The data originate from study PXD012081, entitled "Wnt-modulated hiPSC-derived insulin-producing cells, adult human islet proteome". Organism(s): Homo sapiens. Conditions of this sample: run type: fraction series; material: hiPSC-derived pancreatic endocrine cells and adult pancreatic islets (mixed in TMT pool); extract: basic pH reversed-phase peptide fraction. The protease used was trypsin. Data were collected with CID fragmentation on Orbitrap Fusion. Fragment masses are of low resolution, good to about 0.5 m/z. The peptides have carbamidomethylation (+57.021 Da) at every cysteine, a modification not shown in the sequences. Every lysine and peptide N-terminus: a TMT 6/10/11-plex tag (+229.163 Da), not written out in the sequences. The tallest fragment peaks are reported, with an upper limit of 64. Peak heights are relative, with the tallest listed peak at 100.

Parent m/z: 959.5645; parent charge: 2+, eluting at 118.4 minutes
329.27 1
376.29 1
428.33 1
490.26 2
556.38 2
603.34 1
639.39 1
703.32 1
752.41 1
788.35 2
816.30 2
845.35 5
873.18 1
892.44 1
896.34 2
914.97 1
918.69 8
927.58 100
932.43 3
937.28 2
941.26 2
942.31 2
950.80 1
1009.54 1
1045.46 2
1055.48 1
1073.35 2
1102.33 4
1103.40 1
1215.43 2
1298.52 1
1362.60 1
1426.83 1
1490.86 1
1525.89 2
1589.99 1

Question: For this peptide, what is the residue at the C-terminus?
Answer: Lysine, written K.

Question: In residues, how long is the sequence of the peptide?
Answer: Peptide length = 14 residues.

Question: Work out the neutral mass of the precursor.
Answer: Take the m/z, subtract 1.00728, multiply what remains by 2, and you get 1917.114 Da.

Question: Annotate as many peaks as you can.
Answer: 556.38 = b3; 941.26 = y7-NH3; 932.43 = a7

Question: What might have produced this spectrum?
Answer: VVQM(+15.99)LGSLGGQINK
Match confidence: very high

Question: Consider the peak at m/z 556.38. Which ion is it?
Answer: The annotation at m/z 556.38 is b3, which stands for the first 3 residues (VVQ), charge 1+.